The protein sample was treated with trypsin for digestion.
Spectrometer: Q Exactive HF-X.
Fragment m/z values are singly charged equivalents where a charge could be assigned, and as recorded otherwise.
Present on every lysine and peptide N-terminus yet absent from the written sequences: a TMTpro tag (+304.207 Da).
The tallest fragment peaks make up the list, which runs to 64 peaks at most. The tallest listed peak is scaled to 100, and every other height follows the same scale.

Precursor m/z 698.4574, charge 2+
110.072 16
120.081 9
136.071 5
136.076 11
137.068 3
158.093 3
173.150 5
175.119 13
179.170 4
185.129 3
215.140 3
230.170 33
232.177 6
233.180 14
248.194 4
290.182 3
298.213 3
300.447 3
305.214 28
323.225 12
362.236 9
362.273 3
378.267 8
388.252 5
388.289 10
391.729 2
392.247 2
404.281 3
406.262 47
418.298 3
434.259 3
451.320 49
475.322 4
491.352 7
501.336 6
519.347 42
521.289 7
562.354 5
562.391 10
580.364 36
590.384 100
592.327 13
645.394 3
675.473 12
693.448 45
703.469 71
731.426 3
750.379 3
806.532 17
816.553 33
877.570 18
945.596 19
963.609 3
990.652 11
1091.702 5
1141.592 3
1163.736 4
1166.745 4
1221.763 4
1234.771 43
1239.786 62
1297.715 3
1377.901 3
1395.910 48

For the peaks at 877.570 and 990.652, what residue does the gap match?
Here the gap is 113.082, a match for leucine or isoleucine (L/I) with its residue mass of 113.084.

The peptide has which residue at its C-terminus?
Residue: lysine (K).

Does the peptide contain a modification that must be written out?
Negative.

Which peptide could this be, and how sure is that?
TLAIIEK, probability 0.99

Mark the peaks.
int LA: 185.129
int LAI: 298.213
cleaved tag: 305.214
a1: 378.267
b1: 406.262
y1: 451.320
a2: 491.352
b2-H2O: 501.336
b2: 519.347
y2-H2O: 562.354
a3: 562.391
y2: 580.364
b3: 590.384
a4: 675.473
y3: 693.448
b4: 703.469
y4: 806.532
b5: 816.553
y5: 877.570
b6: 945.596
y6: 990.652
precursor: 1395.910

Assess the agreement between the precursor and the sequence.
The error is +0.6 ppm relative to the theoretical m/z of 698.4570.